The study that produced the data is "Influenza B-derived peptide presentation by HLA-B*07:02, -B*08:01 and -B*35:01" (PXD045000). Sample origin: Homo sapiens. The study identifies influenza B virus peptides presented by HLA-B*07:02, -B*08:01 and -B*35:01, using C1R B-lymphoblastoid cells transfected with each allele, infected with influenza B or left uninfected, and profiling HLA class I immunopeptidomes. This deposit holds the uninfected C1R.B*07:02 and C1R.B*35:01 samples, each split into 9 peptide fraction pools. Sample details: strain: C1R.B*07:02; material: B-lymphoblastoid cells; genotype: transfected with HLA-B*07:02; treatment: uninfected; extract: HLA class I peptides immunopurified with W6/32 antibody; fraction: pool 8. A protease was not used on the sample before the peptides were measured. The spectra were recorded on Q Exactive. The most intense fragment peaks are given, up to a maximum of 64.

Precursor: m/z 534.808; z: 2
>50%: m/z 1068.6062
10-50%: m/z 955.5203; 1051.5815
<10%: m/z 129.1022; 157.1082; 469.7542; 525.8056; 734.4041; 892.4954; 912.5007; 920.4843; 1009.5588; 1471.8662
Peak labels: y8 912.5007, b7-NH3 734.4041, b8-NH3 920.4843, p-H2O++ 525.8056, p 1068.6062
Likeliest peptide: RPGVRQGWL - 0.60
Observed mass: 1067.601 Da